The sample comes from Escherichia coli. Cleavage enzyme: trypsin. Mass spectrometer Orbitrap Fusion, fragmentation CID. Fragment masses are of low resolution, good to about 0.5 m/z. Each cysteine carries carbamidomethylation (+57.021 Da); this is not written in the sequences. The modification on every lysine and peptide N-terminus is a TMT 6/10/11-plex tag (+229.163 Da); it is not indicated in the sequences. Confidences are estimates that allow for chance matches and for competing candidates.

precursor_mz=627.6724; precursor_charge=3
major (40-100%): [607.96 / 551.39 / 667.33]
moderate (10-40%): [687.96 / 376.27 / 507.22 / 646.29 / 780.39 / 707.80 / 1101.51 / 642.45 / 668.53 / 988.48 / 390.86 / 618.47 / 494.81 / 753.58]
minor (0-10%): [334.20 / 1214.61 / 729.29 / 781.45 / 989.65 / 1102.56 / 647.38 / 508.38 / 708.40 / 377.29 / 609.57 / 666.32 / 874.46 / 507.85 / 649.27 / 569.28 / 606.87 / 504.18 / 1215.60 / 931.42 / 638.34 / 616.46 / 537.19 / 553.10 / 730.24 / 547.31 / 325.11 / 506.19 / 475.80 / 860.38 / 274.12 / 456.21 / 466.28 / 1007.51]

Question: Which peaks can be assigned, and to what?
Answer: 376.27 [y1 +K]; 507.22 [y2 +M]; 667.33 [y3 +C]; 334.20 [y3++]; 780.39 [y4 +L]; 390.86 [y4++]; 1007.51 [y7 +GGL]; 618.47 [y9++ +PM]; 646.29 [b4]; 874.46 [b6 +PM]; 931.42 [b7 +G]; 988.48 [b8 +G]; 494.81 [b8++]; 1101.51 [b9 +L]; 551.39 [b9++]; 1214.61 [b10 +L]; 607.96 [b10++]; 687.96 [b11++ +C]; 753.58 [b12++ +M]; 649.27 [y3-H2O]; 377.29 [y1 isotope]; 647.38 [b4 isotope]; 781.45 [y4 isotope]; 989.65 [b8 isotope]; 1102.56 [b9 isotope]; 1215.60 [b10 isotope]

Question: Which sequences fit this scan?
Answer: DAMVPMGGLLCMK
Reliability: 99%

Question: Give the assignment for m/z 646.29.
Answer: The signal at m/z 646.29 is annotated b4: the first 4 residues (DAMV), charge 1+.